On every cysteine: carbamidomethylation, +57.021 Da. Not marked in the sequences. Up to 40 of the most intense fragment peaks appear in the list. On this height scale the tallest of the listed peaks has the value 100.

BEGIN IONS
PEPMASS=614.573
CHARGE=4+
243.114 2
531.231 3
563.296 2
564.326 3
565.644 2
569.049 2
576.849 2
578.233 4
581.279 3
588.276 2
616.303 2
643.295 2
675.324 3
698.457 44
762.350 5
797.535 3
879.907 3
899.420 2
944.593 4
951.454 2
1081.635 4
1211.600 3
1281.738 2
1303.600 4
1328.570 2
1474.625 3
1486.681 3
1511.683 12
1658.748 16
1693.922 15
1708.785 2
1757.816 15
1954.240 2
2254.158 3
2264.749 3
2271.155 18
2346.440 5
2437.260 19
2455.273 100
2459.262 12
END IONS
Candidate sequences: {"AISHEHSPSDLEAHFVPLVK(+86.04)R": "85%"}
Formula: C110H171N31O33
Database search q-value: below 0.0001
Protein match: Serine/threonine-protein phosphatase 2A 65 kDa regulatory subunit A alpha isoform (Ppp2r1a, Q76MZ3)
Species: Mus musculus
Measured neutral mass: 2454.263 Da
Order taken from the database: A1-I2, S3-H6, P8-D10, P17-R21
Annotation: 531.231 b10²⁺, 576.849 y9²⁺, 643.295 b12-H2O²⁺, 675.324 b6, 698.457 y5, 762.350 b7, 797.535 y6, 944.593 y7, 1081.635 y8, 1281.738 y10, 1303.600 b12, 1511.683 b14, 1658.748 b15, 1693.922 y14, 1757.816 b16, 2254.158 y19-NH3, 2271.155 y19, 2455.273 prec

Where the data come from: Source organism: Mus musculus. Sample details: material: kidney. Protease used: trypsin. Run on timsTOF Pro. Processing: isotope clusters collapsed and converted to charge 1; other peaks left as measured.